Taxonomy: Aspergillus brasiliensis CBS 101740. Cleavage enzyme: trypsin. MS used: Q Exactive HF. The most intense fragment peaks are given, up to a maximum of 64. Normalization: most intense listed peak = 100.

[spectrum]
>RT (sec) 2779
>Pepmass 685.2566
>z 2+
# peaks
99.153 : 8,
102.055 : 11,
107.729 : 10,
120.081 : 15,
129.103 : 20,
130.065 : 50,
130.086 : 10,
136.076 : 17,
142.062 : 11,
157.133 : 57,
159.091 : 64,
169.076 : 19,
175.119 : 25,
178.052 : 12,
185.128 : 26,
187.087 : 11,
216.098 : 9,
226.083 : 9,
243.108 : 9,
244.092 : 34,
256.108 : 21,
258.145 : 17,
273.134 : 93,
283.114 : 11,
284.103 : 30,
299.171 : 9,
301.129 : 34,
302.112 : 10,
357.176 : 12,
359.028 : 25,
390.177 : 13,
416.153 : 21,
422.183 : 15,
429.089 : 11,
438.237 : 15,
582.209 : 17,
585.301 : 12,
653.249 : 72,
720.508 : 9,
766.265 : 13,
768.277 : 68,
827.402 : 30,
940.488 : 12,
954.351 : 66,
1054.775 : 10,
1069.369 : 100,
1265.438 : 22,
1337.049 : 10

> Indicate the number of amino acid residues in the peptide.
It contains 10 residues.

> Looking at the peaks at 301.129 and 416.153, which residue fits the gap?
They sit 115.024 apart, and that matches aspartate (D) (residue mass 115.027).

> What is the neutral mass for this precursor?
1368.499 Da [(m/z − 1.00728) × 2].

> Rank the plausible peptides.
NWDWDAC(cam)SC(cam)R
Match probability: 99%
Competing matches: none

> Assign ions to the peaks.
y8 1069.369
a2 273.134
y5 653.249
y6 768.277
y7 954.351
imm W 159.091
b2 301.129
b2-17 284.103
y1 175.119
b3 416.153
y4 582.209
y3 422.183
b2-18 283.114
internal WD 302.112

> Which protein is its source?
Uncharacterized protein (ASPBRDRAFT_78115, A0A1L9U876), residues 240 to 249.